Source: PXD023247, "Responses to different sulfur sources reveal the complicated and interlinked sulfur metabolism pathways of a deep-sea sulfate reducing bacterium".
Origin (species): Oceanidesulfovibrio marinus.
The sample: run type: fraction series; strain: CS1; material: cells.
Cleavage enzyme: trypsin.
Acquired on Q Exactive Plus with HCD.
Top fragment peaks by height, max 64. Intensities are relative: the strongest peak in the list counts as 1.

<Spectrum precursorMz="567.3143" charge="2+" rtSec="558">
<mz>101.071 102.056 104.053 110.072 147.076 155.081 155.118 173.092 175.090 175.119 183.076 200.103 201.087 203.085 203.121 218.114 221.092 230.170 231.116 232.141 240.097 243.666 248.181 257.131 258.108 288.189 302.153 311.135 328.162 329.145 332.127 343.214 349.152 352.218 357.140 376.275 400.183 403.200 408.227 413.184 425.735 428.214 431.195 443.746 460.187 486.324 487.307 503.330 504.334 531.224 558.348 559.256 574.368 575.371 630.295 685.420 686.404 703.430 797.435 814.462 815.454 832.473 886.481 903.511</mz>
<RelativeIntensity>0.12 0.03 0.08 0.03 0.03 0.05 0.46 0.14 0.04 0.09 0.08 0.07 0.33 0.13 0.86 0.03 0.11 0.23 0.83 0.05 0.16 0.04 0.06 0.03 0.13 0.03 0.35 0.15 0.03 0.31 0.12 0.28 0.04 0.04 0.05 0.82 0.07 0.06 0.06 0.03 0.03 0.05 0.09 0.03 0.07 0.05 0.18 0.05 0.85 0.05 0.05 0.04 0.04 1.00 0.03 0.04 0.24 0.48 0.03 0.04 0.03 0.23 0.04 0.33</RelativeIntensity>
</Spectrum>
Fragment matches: 101.071 (imm(Q)); 102.056 (imm(E)); 104.053 (imm(M)); 173.092 (internal-AE-CO); 175.090 (internal-MA-CO); 183.076 (internal-AE-H2O); 200.103 (internal-QA); 201.087 (internal-AE); 203.085 (internal-MA); 203.121 (a2); 230.170 (cleaved tag); 231.116 (b2); 240.097 (internal-EQ-H2O); 258.108 (internal-EQ); 302.153 (b3); 311.135 (internal-AEQ-H2O); 328.162 (internal-QAQ); 329.145 (internal-AEQ); 332.127 (internal-MAE); 352.218 (y4++); 376.275 (y1); 400.183 (internal-AEQA); 403.200 (a4); 408.227 (y5-NH3++); 413.184 (b4-H2O); 431.195 (b4); 443.746 (y6-NH3++); 460.187 (internal-MAEQ); 486.324 (y2-H2O); 487.307 (y2-NH3); 504.334 (y2); 558.348 (y3-NH3); 559.256 (b5); 575.371 (y3); 630.295 (b6); 685.420 (y4-H2O); 686.404 (y4-NH3); 703.430 (y4); 814.462 (y5-H2O); 815.454 (y5-NH3); 832.473 (y5); 886.481 (y6-NH3); 903.511 (y6)
Peptide call: VMAEQAQK[+229.1629]
How sure: 99%
Other candidates: none close
PTMs: a TMT 6/10/11-plex tag on K8; Elemental formula: C45[13C]4H85N12[15N]O15S; Mass error: +2.4 ppm; Intensity explained: 85%; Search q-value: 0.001; Neutral mass: 1132.614 Da